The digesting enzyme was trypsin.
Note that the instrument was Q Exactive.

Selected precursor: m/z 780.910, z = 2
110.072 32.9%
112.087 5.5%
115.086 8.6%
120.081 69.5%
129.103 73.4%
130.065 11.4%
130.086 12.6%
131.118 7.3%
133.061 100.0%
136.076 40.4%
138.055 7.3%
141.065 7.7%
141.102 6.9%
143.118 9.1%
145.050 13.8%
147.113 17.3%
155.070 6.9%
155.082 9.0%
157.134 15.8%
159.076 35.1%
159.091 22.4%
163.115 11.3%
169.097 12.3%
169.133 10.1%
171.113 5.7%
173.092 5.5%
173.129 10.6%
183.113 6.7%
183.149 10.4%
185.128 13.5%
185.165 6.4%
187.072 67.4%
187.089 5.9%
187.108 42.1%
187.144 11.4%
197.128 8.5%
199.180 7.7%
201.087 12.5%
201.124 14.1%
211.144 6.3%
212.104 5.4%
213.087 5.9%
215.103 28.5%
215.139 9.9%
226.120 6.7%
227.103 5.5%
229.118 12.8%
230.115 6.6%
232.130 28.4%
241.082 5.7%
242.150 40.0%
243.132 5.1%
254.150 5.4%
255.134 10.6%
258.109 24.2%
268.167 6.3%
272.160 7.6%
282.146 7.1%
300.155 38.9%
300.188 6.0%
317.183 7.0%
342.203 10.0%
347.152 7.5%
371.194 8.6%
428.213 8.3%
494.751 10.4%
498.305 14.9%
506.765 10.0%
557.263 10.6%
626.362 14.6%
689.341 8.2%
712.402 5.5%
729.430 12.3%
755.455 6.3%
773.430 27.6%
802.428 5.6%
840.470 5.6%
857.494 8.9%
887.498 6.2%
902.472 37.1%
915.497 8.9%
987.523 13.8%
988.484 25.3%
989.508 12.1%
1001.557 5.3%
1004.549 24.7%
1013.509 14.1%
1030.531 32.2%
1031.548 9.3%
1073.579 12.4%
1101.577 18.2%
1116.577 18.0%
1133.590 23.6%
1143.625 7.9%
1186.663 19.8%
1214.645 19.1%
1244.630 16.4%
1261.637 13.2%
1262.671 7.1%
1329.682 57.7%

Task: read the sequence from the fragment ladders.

A neutral mass of 1559.805 Da follows from the precursor at m/z 780.910 with charge 2+.

y series, read from the C-terminus, starting from water plus a proton (19.018):
y1 133.061: +114.043 = N
y2 232.130: +99.069 = V
y3 347.152: +115.022 = D
y? 729.430: +382.278 = residues not identified by this step
y? 857.494: +128.064 = Q
y? 1004.549: +147.055 = F
y? 1133.590: +129.041 = E
y? 1261.637: +128.047 = Q
Going from the last y ion to the whole peptide (MH+): 299.18 = possibly L/I + W

b series, N-terminal residue first, counted from a proton (1.007):
b? 187.072: +186.065 = possibly W, or A + D, or E + G
b? 300.155: +113.083 = L/I
b? 428.213: +128.058 = Q
b? 557.263: +129.050 = E
b? 988.484: +431.221 = residues not identified by this step
b? 1101.577: +113.093 = L/I
b? 1214.645: +113.068 = L/I
b? 1329.682: +115.037 = D
From the final b ion to the whole peptide (MH+ minus water): 213.12 = possibly G + R, or N + V

Joining the ladders at b 988.484 and y 729.430: 156.09 = R

That gives [186.065]LQEFQRLLDVN; these steps do not settle the rest. L stands for leucine or isoleucine, which have the same mass.

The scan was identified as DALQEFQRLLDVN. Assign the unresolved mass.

186.065 Da is DA, whose residues add up to 186.064.
The whole peptide comes to 1559.794 Da, against 1559.805 measured.

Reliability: 0.99
Explained peaks: y1 133.061; y2 232.130; y3 347.152; y6 729.430; y7 857.494; y8 1004.549; y9 1133.590; y10 1261.637; b2 187.072; b3 300.155; b4 428.213; b5 557.263; b8 988.484; b8^2 494.751; b9 1101.577; b10 1214.645; b11 1329.682; y2-NH3 215.103; y6-NH3 712.402; y7-NH3 840.470; y8-NH3 987.523; y9-NH3 1116.577; y10-NH3 1244.630; b3-H2O 282.146; a2 159.076; a3 272.160; a9 1073.579; a10 1186.663; internal AL-CO 157.134; internal AL 185.128; internal LD-CO 201.124; internal LD 229.118; internal QE-CO 230.115; internal LQ 242.150; internal QE 258.109; internal LLD 342.203; internal LQE 371.194; internal RLLD 498.305; R-NH3 immonium 112.087; F immonium 120.081